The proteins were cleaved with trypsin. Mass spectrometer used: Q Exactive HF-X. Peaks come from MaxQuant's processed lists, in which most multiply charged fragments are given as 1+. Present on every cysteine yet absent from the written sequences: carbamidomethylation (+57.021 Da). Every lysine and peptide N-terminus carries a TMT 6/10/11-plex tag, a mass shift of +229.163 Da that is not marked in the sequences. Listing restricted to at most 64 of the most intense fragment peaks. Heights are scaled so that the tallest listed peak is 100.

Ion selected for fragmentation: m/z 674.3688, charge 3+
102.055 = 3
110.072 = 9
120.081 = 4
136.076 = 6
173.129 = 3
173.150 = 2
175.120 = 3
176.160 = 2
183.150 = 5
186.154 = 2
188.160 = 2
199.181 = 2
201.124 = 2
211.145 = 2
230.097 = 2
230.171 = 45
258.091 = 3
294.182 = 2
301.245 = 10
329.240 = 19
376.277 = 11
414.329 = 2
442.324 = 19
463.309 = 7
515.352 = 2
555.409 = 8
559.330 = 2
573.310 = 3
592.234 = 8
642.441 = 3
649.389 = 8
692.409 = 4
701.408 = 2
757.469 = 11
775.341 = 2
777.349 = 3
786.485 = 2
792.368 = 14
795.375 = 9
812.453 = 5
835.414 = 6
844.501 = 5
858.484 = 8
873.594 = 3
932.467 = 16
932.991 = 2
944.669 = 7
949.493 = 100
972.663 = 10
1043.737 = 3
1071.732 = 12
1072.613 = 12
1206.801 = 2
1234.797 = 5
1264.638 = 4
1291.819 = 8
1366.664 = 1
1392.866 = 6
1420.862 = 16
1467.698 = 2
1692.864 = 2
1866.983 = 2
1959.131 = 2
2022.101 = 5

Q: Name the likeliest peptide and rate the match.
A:
1) VLISDSLDPCCRK (99%)

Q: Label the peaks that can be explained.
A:
* 173.129 = int(IS-CO)
* 201.124 = int(IS)
* 230.097 = int(PC-CO)
* 230.171 = tag ion
* 258.091 = int(PC)
* 301.245 = a1
* 329.240 = b1
* 376.277 = y1
* 414.329 = a2
* 442.324 = b2
* 515.352 = y2-NH3
* 555.409 = b3
* 642.441 = b4
* 692.409 = y3
* 757.469 = b5
* 835.414 = y4-NH3
* 844.501 = b6
* 932.467 = y5-NH3
* 949.493 = y5
* 1072.613 = b8
* 1264.638 = y8
* 1692.864 = y12

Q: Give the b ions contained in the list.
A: b1, b2, b3, b4, b5, b6 and b8.

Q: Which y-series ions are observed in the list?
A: y1, y3, y5, y8 and y12.